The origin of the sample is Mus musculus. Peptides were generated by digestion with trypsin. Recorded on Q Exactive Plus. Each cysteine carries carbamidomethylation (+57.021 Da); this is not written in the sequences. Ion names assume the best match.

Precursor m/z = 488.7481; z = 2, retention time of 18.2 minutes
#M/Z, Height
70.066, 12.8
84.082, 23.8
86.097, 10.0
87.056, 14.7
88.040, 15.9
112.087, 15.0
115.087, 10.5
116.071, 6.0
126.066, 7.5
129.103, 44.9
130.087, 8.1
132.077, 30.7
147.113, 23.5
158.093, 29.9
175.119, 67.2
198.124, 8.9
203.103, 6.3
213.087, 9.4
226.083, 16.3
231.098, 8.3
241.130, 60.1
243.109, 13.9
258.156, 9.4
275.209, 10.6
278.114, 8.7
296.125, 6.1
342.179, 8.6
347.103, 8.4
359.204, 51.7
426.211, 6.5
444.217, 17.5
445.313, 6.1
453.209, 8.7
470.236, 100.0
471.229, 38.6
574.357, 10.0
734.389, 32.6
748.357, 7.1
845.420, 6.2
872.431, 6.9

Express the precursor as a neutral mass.
975.482 Da, found by subtracting 1.00728 from the m/z and multiplying the difference by 2.

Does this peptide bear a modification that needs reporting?
No, none.

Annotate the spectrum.
147.113 [y1]; 275.209 [y2]; 445.313 [y4]; 574.357 [y5]; 734.389 [y6]; 243.109 [b2]; 129.103 [y1-H2O]; 130.087 [y1-NH3]; 845.420 [y7-NH3]; 226.083 [b2-NH3]; 87.056 [a1]; 84.082 [K-NH3 immonium]; 86.097 [L/I immonium]

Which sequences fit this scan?
NQCEGIKK
Confidence in the match: 99%